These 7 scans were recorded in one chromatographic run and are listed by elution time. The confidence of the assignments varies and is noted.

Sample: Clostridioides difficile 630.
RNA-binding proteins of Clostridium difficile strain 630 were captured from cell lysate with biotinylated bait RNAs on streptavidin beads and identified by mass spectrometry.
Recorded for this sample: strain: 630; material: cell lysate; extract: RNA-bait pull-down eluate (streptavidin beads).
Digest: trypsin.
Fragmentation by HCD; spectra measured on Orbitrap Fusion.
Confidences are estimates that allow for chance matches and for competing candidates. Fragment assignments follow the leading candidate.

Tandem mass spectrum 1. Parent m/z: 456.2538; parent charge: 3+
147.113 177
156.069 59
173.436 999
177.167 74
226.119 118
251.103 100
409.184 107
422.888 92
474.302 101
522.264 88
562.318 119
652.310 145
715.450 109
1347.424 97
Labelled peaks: 147.11 -> y(1), 474.30 -> y(5), 715.45 -> y(7), 562.32 -> y(11)^2+, 652.31 -> b(6), 226.12 -> b(2)-H2O, 409.18 -> int. AEAH
Best match: DKAEAHIQAGAKK (confidence 90%)
PTMs: none
Intensity explained: 37%

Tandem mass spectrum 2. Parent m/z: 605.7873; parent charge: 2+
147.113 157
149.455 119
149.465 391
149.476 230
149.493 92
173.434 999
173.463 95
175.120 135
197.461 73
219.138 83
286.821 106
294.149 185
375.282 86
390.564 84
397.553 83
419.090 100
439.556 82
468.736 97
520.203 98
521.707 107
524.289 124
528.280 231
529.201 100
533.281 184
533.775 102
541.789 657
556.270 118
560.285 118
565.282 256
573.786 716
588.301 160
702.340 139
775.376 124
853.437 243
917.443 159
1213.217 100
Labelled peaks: 147.11 -> y(1), 294.15 -> y(2), 588.30 -> b(5), 702.34 -> b(6), 917.44 -> b(8), 775.38 -> y(7)-H2O, 853.44 -> b(8)-CH4SO
Best match: M[+15.9949]RNLGNTNM[+15.9949]K (confidence 70%); else something else (confidence 30%)

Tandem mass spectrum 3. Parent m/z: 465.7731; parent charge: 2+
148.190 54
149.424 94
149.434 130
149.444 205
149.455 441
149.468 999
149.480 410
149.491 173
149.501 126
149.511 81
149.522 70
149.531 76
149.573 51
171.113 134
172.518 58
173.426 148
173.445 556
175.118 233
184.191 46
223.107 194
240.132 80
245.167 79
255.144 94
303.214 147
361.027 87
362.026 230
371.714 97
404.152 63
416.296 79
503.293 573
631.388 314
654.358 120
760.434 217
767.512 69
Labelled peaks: 175.12 -> y(1), 503.29 -> y(5), 631.39 -> y(6), 760.43 -> y(7), 171.11 -> b(2), 371.71 -> y(7)-H2O^2+
Best match: GLEKGTGLR (confidence 80%); else something else (confidence 20%)

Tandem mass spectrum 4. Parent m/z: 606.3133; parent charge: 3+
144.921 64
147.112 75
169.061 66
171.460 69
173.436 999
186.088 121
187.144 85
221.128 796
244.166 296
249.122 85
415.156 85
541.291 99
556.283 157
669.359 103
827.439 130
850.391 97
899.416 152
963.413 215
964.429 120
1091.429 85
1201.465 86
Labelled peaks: 147.11 -> y(1), 556.28 -> y(5), 669.36 -> y(6), 827.44 -> y(8), 186.09 -> b(2), 169.06 -> b(2)-NH3
Best match: GQSEKLM[+15.9949]LSSALSHNAK (confidence 90%)
PTMs: oxidation on M7
Intensity explained: 16%

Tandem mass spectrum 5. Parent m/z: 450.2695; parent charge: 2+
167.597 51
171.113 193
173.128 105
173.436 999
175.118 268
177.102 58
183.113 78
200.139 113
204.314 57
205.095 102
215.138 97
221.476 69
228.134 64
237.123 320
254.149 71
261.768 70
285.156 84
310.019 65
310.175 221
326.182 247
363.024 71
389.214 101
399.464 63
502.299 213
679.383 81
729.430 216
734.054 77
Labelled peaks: 175.12 -> y(1), 389.21 -> y(3), 502.30 -> y(4), 729.43 -> y(6), 171.11 -> b(2), 285.16 -> b(3)
Best match: AVNIIVDR (confidence 85%); else something else (confidence 15%)
PTMs: none
Intensity explained: 26%

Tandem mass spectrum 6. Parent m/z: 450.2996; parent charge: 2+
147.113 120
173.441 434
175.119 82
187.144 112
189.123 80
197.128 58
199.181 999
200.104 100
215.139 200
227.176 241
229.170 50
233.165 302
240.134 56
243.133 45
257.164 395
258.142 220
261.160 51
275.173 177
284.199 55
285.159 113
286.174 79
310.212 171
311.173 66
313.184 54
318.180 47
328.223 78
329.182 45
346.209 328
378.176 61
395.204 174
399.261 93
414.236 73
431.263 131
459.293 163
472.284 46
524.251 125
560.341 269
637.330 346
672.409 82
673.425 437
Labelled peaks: 147.11 -> y(1), 275.17 -> y(2), 346.21 -> y(3), 459.29 -> y(4), 560.34 -> y(5), 673.43 -> y(6), 227.18 -> b(2), 257.16 -> y(2)-H2O, 258.14 -> y(2)-NH3, 329.18 -> y(3)-NH3, 199.18 -> a(2), 187.14 -> int. IT-CO, 197.13 -> int. IT-H2O, 200.10 -> int. AQ, 215.14 -> int. IT, 286.17 -> int. TIA, 310.21 -> int. IIT-H2O, 328.22 -> int. IIT, 399.26 -> int. ITIA, 414.24 -> int. TIAQ
Best match: LIITIAQK (confidence 98%)
PTMs: none
Intensity explained: 65%

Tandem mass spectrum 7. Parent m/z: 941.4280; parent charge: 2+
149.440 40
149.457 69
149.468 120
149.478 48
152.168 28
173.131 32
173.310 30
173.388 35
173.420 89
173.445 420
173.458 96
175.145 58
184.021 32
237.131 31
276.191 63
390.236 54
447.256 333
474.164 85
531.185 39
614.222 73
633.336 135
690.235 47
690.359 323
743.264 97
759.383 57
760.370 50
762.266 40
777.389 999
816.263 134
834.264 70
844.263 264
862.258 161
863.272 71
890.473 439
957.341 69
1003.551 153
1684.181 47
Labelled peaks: nothing assigned
Best match: unidentified